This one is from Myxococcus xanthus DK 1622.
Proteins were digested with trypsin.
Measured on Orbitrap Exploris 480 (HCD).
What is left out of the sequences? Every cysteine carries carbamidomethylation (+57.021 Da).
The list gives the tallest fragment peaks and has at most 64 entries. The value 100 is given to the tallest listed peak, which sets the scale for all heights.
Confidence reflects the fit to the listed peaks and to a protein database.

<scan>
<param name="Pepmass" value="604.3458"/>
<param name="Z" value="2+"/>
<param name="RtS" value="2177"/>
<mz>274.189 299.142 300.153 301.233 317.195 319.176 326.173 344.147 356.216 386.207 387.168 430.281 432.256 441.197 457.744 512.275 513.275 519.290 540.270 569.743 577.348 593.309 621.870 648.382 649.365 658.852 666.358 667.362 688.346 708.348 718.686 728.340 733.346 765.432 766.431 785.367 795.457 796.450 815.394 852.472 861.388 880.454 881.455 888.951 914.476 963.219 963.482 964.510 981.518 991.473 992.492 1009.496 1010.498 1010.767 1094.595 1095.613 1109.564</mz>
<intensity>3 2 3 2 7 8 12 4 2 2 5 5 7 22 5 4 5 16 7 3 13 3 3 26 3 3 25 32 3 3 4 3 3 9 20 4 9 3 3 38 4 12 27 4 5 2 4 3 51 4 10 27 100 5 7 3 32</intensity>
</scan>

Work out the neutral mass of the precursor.
1206.677 Da, obtained as 2 × (m/z − 1.00728).

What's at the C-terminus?
R (arginine).

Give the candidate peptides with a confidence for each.
* LLEGFAFLAAR (0.99)

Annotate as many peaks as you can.
317.195 y3, 356.216 b3, 430.281 y4, 577.348 y5, 648.382 y6, 795.457 y7, 852.472 y8, 981.518 y9, 1094.595 y10

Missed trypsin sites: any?
Missed sites: 0.

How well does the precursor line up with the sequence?
Using the theoretical m/z of 604.3453, one obtains an error of +0.8 ppm.

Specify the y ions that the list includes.
y3, y4, y5, y6, y7, y8, y9 and y10.